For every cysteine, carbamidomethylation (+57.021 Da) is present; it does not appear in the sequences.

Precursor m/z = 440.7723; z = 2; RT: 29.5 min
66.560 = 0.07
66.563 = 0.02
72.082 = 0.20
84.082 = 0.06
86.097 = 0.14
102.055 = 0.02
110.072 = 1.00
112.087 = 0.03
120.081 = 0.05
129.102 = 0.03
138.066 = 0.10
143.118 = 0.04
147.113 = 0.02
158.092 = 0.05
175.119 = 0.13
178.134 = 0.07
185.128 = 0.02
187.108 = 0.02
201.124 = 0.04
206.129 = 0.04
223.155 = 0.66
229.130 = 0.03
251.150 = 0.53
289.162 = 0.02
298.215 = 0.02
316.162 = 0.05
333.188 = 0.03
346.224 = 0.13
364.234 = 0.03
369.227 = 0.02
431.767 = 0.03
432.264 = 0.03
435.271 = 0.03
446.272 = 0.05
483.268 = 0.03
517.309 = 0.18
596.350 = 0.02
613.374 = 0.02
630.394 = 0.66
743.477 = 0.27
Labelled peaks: 175.12 (y1 +R) | 333.19 (y3 +SA) | 446.27 (y4 +L) | 517.31 (y5 +A) | 630.39 (y6 +L) | 743.48 (y7 +L) | 251.15 (b2 +HL) | 364.23 (b3 +L) | 435.27 (b4 +A) | 158.09 (y1-17) | 229.13 (y2-17) | 316.16 (y3-17) | 346.22 (b3-18) | 223.16 (a2) | 431.77 (precursor-18^2+) | 185.13 (int(LA)) | 201.12 (int(LS)) | 298.22 (int(LLA)) | 86.10 (imm L/I) | 110.07 (imm H) | 112.09 (imm R-17) | 432.26 (precursor-18^2+ isotope)
Best hit: HLLALSAR, probability 0.99
Mods: none
Chemical formula: C39H69N13O10
Monoisotopic mass: 879.5290 Da
Bond coverage: 6 of 7
Protein: Non-ribosomal peptide synthase/polyketide synthase (MXAN_4299, Q1D4E9)
Position in protein: 1592-1599
Protein's organism: Myxococcus xanthus
Measured neutral mass: 879.530 Da
Residues whose order the peaks leave open: S6-A7

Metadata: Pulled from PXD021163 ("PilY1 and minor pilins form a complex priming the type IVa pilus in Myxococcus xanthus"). Material from Myxococcus xanthus DK 1622 was analysed. Sample details: strain: DK1622 derivative. Proteins were proteolysed with trypsin. The instrument used was Q Exactive.